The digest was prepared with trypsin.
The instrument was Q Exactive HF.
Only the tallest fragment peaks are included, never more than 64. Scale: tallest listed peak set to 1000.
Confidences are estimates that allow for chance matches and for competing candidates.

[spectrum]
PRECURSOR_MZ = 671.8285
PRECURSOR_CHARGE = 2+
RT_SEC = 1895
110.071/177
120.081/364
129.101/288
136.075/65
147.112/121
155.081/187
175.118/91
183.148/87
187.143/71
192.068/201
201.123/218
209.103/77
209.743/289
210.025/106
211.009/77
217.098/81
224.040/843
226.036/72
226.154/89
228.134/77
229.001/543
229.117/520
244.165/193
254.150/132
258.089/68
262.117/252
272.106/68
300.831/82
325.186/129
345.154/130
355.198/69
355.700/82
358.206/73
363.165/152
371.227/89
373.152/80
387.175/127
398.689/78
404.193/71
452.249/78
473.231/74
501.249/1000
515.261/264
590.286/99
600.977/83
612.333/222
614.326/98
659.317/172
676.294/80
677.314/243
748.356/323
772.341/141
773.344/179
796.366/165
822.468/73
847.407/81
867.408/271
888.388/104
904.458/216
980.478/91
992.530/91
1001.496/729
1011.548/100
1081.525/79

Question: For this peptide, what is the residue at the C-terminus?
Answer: K = lysine.

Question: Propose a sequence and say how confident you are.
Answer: FNTLAHWDNPK - 99%

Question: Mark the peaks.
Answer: [(110.071, "imm(H)"), (120.081, "imm(F)"), (129.101, "y1-H2O"), (147.112, "y1"), (226.154, "y2-H2O"), (244.165, "y2"), (262.117, "b2"), (345.154, "b3-H2O"), (358.206, "y3"), (363.165, "b3"), (398.689, "y6++"), (473.231, "y4"), (659.317, "y5"), (796.366, "y6"), (867.408, "y7"), (980.478, "y8"), (1081.525, "y9")]
Another precursor seems to contribute: VEIPGVASSGSPSR (2+, m/z 671.85): y1 175.118, b2 229.117, y6 590.286, y7 677.314, y8 748.356, y11 1001.496